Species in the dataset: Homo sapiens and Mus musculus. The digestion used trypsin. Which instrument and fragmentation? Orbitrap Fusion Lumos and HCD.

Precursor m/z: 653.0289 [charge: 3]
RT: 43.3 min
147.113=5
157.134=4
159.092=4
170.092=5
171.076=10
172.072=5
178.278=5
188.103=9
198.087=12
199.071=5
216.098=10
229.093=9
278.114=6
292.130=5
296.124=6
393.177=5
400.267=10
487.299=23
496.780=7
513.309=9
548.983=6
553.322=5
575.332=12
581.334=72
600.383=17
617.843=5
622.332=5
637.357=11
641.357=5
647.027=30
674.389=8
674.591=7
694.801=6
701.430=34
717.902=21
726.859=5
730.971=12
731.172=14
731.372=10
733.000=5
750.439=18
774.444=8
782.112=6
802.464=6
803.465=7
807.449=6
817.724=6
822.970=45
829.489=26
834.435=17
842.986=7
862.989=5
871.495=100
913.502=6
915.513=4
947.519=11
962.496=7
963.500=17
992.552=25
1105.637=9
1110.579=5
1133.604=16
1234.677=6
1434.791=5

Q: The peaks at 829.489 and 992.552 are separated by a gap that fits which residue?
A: The separation is 163.063, consistent with tyrosine (Y) at residue mass 163.063.

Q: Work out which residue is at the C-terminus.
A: K, that is, lysine.

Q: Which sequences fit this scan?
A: QSPPLSLEIYQTLSPRK 0.99

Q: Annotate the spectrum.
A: y1 147.113 | a2 188.103 | b2-H2O 198.087 | b2-NH3 199.071 | b2 216.098 | internal YQ 292.130 | b3-NH3 296.124 | b4-NH3 393.177 | y3 400.267 | y4 487.299 | y8 2+ 496.780 | y14 3+ 548.983 | y9 2+ 553.322 | y15 3+ 581.334 | y5 600.383 | y10 2+ 617.843 | internal PPLSLE 637.357 | precursor-H2O 3+ 647.027 | y11 2+ 674.389 | y6 701.430 | y12 2+ 717.902 | y13 2+ 774.444 | y14 2+ 822.970 | y7 829.489 | b8-H2O 834.435 | y15-NH3 2+ 862.989 | y15 2+ 871.495 | b9-H2O 947.519 | y8 992.552 | y9 1105.637 | b10-H2O 1110.579 | y10 1234.677 | y12 1434.791